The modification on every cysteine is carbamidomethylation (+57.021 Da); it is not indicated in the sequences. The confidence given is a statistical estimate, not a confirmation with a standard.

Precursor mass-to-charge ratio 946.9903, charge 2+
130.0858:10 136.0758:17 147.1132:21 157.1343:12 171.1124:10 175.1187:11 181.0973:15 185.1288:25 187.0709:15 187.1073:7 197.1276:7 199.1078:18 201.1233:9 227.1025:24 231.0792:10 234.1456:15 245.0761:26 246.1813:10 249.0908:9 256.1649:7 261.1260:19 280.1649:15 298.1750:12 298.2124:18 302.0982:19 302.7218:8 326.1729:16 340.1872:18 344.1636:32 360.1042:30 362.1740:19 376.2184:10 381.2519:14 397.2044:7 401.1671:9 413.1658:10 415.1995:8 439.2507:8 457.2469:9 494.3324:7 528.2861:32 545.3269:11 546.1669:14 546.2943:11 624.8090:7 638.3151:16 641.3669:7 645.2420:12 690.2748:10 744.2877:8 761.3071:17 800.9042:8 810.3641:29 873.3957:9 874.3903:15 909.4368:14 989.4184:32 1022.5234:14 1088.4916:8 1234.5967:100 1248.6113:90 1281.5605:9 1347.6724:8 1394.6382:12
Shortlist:
1. ALLM(ox)TIPGEENYAIDVK | very likely
Mass error: +3.1 ppm; Protein: 39S ribosomal protein L1, mitochondrial (mrpl-1, Q7KPW7); Position in protein: 318-334; Protein's organism: Caenorhabditis elegans; Measured neutral mass: 1891.966 Da
Peak identities: {"130.0858": "y1-NH3", "136.0758": "Y immonium", "147.1132": "y1", "157.1343": "a2", "185.1288": "b2", "246.1813": "y2", "298.2124": "b3", "344.1636": "internal LM(ox)T-H2O", "362.1740": "internal LM(ox)T", "381.2519": "b4-CH4SO", "413.1658": "internal PGEE", "528.2861": "b5-H2O", "545.3269": "y5", "546.2943": "b5", "641.3669": "b6-H2O", "690.2748": "internal PGEENY", "1234.5967": "y11", "1347.6724": "y12"}

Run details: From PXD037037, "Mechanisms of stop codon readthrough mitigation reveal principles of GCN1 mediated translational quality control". Organisms in this study: Caenorhabditis elegans and Homo sapiens. Protein cleavage by trypsin. MS2 spectra: HCD, acquired on Q Exactive HF.